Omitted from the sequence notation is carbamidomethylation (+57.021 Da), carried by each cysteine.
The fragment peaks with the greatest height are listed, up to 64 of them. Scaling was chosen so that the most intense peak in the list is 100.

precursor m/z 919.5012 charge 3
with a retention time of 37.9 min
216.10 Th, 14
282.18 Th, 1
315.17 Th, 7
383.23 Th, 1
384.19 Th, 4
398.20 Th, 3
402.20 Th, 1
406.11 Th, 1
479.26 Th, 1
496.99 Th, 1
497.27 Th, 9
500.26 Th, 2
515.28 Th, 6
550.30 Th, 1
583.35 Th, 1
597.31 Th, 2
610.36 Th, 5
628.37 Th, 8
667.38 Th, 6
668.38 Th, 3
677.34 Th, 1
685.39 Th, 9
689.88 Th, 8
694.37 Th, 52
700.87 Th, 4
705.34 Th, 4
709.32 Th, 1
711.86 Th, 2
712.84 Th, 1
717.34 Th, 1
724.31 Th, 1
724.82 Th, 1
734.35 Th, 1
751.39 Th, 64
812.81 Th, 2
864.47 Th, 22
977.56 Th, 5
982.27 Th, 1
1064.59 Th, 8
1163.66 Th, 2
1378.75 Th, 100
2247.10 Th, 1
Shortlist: {"ARTLHASLSRAGRSQVSLLGPPPGGGGR with an M+1 precursor": "uncertain, 60%", "ARTLHASLSRAGRSQ[Deamidated]VSLLGPPPGGGGR": "outside chance, 30%"}
Source protein: Potassium/sodium hyperpolarization-activated cyclic nucleotide-gated channel 3 (HCN3, Q9P1Z3); Position in protein: 676-703; Protein's organism: Homo sapiens; Measured neutral mass: 2755.482 Da (M+1 peak)
Annotated peaks under the best match:
216.10,internal-SQ
315.17,internal-SQV
402.20,internal-SQVS
500.26,y6
597.31,y7
677.34,y8-NH3
689.88,y15²⁺
694.37,y8
751.39,y9
864.47,y10
977.56,y11
1064.59,y12
1163.66,y13
1378.75,y15

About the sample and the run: Sample source (organism): Homo sapiens. Which fragmentation method? HCD.